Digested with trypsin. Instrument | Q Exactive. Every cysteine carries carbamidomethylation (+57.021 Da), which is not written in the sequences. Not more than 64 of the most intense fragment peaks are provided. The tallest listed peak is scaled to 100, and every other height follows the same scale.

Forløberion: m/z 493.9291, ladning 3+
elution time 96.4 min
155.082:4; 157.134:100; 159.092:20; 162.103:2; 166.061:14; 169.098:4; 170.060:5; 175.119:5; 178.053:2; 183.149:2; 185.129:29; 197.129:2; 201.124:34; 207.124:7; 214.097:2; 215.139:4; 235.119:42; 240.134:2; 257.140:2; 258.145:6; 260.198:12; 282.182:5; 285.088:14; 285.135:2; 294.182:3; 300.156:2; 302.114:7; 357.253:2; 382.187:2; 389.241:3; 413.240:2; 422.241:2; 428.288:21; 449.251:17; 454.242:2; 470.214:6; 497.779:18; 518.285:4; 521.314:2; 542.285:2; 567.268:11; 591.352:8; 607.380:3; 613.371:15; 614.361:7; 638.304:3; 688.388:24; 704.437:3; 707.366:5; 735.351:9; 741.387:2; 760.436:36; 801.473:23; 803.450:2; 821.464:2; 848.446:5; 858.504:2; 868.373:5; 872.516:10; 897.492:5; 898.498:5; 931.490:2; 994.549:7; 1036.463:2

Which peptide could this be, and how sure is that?
AIWDPHFGQPAIK
How sure: 99%
Alternative assignments: none

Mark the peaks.
260.20 y(2), 428.29 y(4), 613.37 y(6), 760.44 y(7), 897.49 y(8), 449.25 y(8)++, 994.55 y(9), 497.78 y(9)++, 185.13 b(2), 157.13 a(2), 169.10 int. PA, 207.12 int. PH-CO, 235.12 int. PH, 257.14 int. HF-CO, 282.18 int. PAI, 285.14 int. HF, 302.11 int. WD, 382.19 int. PHF, 470.21 int. HFGQ, 567.27 int. PHFGQ, 159.09 W immonium

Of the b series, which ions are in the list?
b2.

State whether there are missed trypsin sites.
Zero missed sites.